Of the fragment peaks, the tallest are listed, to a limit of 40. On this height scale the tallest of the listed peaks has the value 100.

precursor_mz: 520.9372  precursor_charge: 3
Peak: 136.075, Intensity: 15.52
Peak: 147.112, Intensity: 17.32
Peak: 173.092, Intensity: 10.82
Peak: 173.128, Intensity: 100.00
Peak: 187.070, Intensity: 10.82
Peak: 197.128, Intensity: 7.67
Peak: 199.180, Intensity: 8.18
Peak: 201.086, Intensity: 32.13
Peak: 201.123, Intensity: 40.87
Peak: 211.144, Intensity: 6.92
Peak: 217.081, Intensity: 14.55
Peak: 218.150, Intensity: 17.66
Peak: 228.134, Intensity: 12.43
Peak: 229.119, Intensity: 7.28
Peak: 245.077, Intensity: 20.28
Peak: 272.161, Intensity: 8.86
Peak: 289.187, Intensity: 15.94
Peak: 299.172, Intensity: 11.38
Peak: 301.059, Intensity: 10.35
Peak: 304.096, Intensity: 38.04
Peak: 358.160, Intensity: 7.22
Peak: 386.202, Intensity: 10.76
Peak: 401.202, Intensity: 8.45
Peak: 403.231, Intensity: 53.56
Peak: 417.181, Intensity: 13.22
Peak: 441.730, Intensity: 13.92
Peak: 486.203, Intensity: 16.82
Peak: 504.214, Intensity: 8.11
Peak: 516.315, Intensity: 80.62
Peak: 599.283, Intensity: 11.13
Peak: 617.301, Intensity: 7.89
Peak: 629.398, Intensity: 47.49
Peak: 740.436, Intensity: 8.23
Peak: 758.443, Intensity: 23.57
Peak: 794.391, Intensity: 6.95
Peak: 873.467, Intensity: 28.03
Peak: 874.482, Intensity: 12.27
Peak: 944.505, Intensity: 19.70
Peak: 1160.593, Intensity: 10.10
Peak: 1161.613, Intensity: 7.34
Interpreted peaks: 147.112 is y1, 218.150 is y2, 289.187 is y3, 403.231 is y4, 516.315 is y5, 629.398 is y6, 758.443 is y7, 873.467 is y8, 944.505 is y9, 1160.593 is y11, 201.123 is b2, 272.161 is b3, 401.202 is b4, 504.214 is b5, 617.301 is b6, 386.202 is y4-NH3, 740.436 is y7-H2O, 486.203 is b5-H2O, 599.283 is b6-H2O, 173.128 is a2, 173.092 is internal AE-CO, 187.070 is internal AD, 201.086 is internal AE, 217.081 is internal DE-CO, 228.134 is internal IN, 245.077 is internal DE, 299.172 is internal INA, 304.096 is internal AEC, 358.160 is internal DEL, 417.181 is internal IAEC
Suggested sequence: SIAECLADELINAAK
Estimated probability: 0.99
Also possible: none close
Mods: none
Chemical formula: C66H113N17O24S
Monoisotopic mass: 1559.7865 Da
Share of listed intensity explained: 88%
Bonds covered: 13 of 14
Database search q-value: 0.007
Order not shown by the fragments: S1-I2

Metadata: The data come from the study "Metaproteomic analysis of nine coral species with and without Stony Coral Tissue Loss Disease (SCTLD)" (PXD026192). Conditions of this sample: organism: Meandrina meandrites; material: coral nubbin (tissue with skeleton). The protein sample was treated with trypsin for digestion. Mass spectrometer used: Orbitrap Fusion Lumos.